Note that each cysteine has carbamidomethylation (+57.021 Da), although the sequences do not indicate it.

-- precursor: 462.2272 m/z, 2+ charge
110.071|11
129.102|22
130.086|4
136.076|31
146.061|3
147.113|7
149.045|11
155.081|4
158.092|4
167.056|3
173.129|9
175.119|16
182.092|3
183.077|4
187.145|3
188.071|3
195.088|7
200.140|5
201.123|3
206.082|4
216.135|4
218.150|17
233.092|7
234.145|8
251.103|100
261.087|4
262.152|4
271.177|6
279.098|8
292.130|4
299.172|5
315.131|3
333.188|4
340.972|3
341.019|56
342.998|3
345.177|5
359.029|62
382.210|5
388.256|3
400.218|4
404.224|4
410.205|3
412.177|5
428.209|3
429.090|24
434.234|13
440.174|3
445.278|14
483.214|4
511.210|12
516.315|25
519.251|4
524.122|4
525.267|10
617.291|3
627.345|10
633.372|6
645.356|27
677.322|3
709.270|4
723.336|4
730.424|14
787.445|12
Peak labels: 147.113 [y1]; 218.150 [y2]; 388.256 [y4]; 445.278 [y5]; 516.315 [y6]; 645.356 [y7]; 279.098 [b2]; 129.102 [y1-H2O]; 130.086 [y1-NH3]; 200.140 [y2-H2O]; 201.123 [y2-NH3]; 627.345 [y7-H2O]; 261.087 [b2-H2O]; 251.103 [a2]; 299.172 [internal AGGI]; 315.131 [internal EAGG]; 136.076 [Imm-Y]
Possible peptides: {"DYEAGGIAK": "confident"}
Mods: none
Molecular formula: C40H62N10O15
Share of listed intensity explained: 42%
Neutral mass: 922.440 Da

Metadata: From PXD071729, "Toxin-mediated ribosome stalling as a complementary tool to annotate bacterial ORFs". The sample is from Mycobacterium tuberculosis H37Rv. The protease used was trypsin. These spectra were measured on Orbitrap Eclipse.